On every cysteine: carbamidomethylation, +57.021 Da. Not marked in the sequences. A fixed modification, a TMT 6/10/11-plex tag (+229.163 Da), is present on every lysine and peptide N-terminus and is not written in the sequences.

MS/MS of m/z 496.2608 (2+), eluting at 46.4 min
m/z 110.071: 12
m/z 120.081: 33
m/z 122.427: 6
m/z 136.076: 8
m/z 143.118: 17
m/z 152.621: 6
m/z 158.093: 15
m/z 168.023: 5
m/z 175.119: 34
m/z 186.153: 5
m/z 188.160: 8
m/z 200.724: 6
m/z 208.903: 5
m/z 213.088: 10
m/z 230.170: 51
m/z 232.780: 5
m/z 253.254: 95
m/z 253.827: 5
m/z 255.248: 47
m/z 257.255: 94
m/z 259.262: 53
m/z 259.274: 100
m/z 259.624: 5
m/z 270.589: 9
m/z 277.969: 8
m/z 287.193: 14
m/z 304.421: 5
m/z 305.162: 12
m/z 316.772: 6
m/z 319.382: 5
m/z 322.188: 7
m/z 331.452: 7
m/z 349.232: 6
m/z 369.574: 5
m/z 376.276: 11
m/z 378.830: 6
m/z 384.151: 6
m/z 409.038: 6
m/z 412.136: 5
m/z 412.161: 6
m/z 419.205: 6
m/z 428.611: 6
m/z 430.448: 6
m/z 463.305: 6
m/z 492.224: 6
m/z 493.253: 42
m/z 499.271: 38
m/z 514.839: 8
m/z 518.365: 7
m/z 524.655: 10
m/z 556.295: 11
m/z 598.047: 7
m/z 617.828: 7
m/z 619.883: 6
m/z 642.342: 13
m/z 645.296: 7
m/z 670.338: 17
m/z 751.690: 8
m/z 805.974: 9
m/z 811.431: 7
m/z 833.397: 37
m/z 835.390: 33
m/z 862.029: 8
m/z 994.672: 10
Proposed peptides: {"GPDGNFR": 0.95}
Modifications: only the fixed ones
Chemical formula: C40[13C]4H67N12[15N]O13
Theoretical neutral mass: 990.5086 Da
Precursor error: -1.5 ppm
Explained intensity: 28%
Bond coverage: 5 of 6
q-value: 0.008
Protein's organism: Mytilus galloprovincialis
Observed mass: 990.507 Da
Order not shown by the fragments: P2-D3
Marked peaks:
m/z 110.071: 12 [unassigned]
m/z 120.081: 33 [imm(F)]
m/z 122.427: 6 [unassigned]
m/z 136.076: 8 [unassigned]
m/z 143.118: 17 [unassigned]
m/z 152.621: 6 [unassigned]
m/z 158.093: 15 [y(1)-NH3]
m/z 168.023: 5 [unassigned]
m/z 175.119: 34 [y(1)]
m/z 186.153: 5 [unassigned]
m/z 188.160: 8 [unassigned]
m/z 200.724: 6 [unassigned]
m/z 208.903: 5 [unassigned]
m/z 213.088: 10 [unassigned]
m/z 230.170: 51 [intact tag]
m/z 232.780: 5 [unassigned]
m/z 253.254: 95 [unassigned]
m/z 253.827: 5 [unassigned]
m/z 255.248: 47 [unassigned]
m/z 257.255: 94 [unassigned]
m/z 259.262: 53 [unassigned]
m/z 259.274: 100 [unassigned]
m/z 259.624: 5 [unassigned]
m/z 270.589: 9 [unassigned]
m/z 277.969: 8 [unassigned]
m/z 287.193: 14 [b(1)]
m/z 304.421: 5 [unassigned]
m/z 305.162: 12 [y(2)-NH3]
m/z 316.772: 6 [unassigned]
m/z 319.382: 5 [unassigned]
m/z 322.188: 7 [y(2)]
m/z 331.452: 7 [unassigned]
m/z 349.232: 6 [unassigned]
m/z 369.574: 5 [unassigned]
m/z 376.276: 11 [unassigned]
m/z 378.830: 6 [unassigned]
m/z 384.151: 6 [internal PDGN]
m/z 409.038: 6 [unassigned]
m/z 412.136: 5 [unassigned]
m/z 412.161: 6 [unassigned]
m/z 419.205: 6 [y(3)-NH3]
m/z 428.611: 6 [unassigned]
m/z 430.448: 6 [unassigned]
m/z 463.305: 6 [unassigned]
m/z 492.224: 6 [unassigned]
m/z 493.253: 42 [y(4)]
m/z 499.271: 38 [b(3)]
m/z 514.839: 8 [unassigned]
m/z 518.365: 7 [unassigned]
m/z 524.655: 10 [unassigned]
m/z 556.295: 11 [b(4)]
m/z 598.047: 7 [unassigned]
m/z 617.828: 7 [unassigned]
m/z 619.883: 6 [unassigned]
m/z 642.342: 13 [a(5)]
m/z 645.296: 7 [unassigned]
m/z 670.338: 17 [b(5)]
m/z 751.690: 8 [unassigned]
m/z 805.974: 9 [unassigned]
m/z 811.431: 7 [unassigned]
m/z 833.397: 37 [unassigned]
m/z 835.390: 33 [unassigned]
m/z 862.029: 8 [unassigned]
m/z 994.672: 10 [unassigned]

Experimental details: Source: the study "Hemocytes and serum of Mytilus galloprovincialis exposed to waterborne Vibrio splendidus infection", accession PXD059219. Source organism: Mytilus galloprovincialis. Conditions of this sample: run type: fraction series; material: hemocytes; tmt mix: 5 control and 5 Vibrio splendidus infected pools; fraction: high pH fraction 3. Digestion of the proteins employed trypsin. Instrument of acquisition: LTQ Orbitrap Elite.